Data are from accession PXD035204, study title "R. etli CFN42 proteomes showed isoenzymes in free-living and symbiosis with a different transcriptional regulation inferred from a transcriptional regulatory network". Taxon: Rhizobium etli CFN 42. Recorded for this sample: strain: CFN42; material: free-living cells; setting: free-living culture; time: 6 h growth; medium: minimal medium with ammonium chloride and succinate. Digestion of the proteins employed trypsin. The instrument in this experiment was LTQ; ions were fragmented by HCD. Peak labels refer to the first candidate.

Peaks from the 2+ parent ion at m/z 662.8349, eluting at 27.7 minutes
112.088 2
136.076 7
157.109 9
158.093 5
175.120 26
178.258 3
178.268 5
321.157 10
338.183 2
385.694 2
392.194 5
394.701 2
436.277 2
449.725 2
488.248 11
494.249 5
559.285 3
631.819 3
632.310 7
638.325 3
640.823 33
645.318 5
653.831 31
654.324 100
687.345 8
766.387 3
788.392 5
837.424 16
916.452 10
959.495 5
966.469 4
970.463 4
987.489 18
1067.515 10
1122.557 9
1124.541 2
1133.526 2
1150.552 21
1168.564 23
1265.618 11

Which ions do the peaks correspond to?
y1 +R: 175.120
y2 +Y: 338.183
y5 +TQA: 638.325
y6 +Q: 766.387
y7 +A: 837.424
y8 +E: 966.469
y9 +T: 1067.515
y10 +T: 1168.564
b4: 488.248
b5 +A: 559.285
b6 +Q: 687.345
b7 +T: 788.392
b7 2+: 394.701
b8 +Q: 916.452
b9 +A: 987.489
b9 2+: 494.249
b10 +Y: 1150.552
y1-H2O: 157.109
y1-NH3: 158.093
y2-NH3: 321.157
y3-NH3: 392.194
b7-H2O 2+: 385.694
b8-H2O 2+: 449.725
b9-NH3: 970.463
b10-NH3: 1133.526
a9: 959.495
a10: 1122.557
precursor-H2O 2+: 653.831
precursor-NH3 2+: 654.324
R-NH3 immonium: 112.088
Y immonium: 136.076

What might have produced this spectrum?
1) RTTEAQTQAYR | secure, 99%

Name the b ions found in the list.
b4, b5, b6, b7, b8, b9 and b10.

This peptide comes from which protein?
Hypothetical conserved protein (RHE_CH00833, Q2KBZ2), residues 134 to 144.

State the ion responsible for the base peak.
The peak at m/z 654.324 is the ion precursor-NH3 2+, which here means the whole peptide after loss of ammonia.

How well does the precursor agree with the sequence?
Theory gives m/z 662.8338; the error is then +1.6 ppm.